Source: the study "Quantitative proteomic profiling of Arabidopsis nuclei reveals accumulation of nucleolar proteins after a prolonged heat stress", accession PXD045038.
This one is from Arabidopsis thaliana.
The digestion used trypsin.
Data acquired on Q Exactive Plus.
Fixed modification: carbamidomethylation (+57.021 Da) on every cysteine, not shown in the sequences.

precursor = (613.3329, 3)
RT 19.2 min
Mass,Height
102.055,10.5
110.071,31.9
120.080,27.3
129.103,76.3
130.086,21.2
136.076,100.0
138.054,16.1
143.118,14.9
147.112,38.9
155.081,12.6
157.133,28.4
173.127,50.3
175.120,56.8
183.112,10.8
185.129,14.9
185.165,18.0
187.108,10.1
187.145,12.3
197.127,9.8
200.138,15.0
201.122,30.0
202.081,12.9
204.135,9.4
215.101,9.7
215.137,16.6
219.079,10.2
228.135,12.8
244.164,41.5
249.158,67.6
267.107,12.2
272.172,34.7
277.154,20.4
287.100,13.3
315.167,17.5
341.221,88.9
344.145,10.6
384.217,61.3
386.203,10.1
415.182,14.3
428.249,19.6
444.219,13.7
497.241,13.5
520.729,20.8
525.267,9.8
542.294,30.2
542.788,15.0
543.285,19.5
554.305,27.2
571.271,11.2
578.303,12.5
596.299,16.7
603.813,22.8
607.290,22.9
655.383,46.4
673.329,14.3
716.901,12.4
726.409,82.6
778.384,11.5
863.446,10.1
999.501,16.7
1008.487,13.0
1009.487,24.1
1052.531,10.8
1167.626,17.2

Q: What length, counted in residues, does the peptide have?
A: 16 residues.

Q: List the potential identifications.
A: IYEHKVDNIAINSPPK
Confidence in the match: confident, 99%

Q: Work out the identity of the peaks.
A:
mz,ion
147.112,y1 +K
244.164,y2 +P
341.221,y3 +P
428.249,y4 +S
542.294,y5 +N
655.383,y6 +I
726.409,y7 +A
1167.626,y11
716.901,y13²⁺ +HK
277.154,b2 +IY
999.501,b8
129.103,y1-H2O
130.086,y1-NH3
525.267,y5-NH3
249.158,a2
157.133,int IA-CO
185.129,int IA
187.108,int VD-CO
200.138,int NI-CO
202.081,int NS
215.101,int VD
228.135,int NI
267.107,int EH
315.167,int INS
386.203,int AINS
102.055,E immonium
110.071,H immonium
136.076,Y immonium

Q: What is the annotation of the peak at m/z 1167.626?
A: That's y11 at m/z 1167.626, in other words the last 11 residues (VDNIAINSPPK), charge 1+.

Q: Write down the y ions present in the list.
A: y1, y2, y3, y4, y5, y6, y7, y11 and y13.

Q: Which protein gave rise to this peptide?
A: sphingolipid 8-(E/Z)-desaturase (AT9943_LOCUS9591, A0A7G2EHC9), residues 689 to 704; number of other genes with the same peptide: 1.

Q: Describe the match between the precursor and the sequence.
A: The computed m/z is 613.3317; the error is therefore +1.9 ppm.